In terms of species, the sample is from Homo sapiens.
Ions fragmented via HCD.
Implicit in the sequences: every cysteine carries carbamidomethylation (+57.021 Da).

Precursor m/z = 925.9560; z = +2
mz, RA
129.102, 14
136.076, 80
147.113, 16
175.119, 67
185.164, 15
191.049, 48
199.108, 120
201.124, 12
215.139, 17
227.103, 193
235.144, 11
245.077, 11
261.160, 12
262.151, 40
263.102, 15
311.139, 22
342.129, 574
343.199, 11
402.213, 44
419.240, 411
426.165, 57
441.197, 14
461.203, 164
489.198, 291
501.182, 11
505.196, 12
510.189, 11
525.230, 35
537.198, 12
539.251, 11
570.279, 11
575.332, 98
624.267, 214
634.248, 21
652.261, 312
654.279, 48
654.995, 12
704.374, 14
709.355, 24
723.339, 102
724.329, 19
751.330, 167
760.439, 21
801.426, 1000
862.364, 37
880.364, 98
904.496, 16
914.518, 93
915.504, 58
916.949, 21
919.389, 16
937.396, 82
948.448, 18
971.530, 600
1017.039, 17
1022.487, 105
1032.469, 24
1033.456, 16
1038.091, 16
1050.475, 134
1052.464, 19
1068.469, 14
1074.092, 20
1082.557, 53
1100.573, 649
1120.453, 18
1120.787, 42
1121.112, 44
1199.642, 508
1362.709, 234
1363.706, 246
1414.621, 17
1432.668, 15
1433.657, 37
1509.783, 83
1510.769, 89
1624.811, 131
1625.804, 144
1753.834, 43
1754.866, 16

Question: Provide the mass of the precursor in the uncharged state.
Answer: Mass (neutral) 1849.897 Da, computed as (m/z − 1.00728) × 2.

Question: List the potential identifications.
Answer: PEDFYVEGLPEGVPFR (prob. 0.99)

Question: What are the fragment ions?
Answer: y1 (175.12); y3 (419.24); y5 (575.33); y6 (704.37); y7 (801.43); y8 (914.52); y9 (971.53); y10 (1100.57); y11 (1199.64); y12 (1362.71); y13 (1509.78); y14 (1624.81); y15 (1753.83); b2 (227.10); b3 (342.13); b4 (489.20); b5 (652.26); b6 (751.33); b7 (880.36); b8 (937.40); b9 (1050.48); b13 (1432.67); y3-NH3 (402.21); y10-H2O (1082.56); b5-H2O (634.25); b7-H2O (862.36); b8-H2O (919.39); b9-H2O (1032.47); a2 (199.11); a4 (461.20); a5 (624.27); a6 (723.34); a9 (1022.49); parent-H2O++ (916.95); int ED (245.08); int DF (263.10); int FY (311.14); int DFY (426.17); int DFYV (525.23); int FYVE (539.25); Y immonium (136.08); y12 iso1 (1363.71); y14 iso1 (1625.80)

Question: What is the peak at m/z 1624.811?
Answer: The peak at m/z 1624.811 comes from y14, that is, the last 14 residues (DFYVEGLPEGVPFR), charge 1+.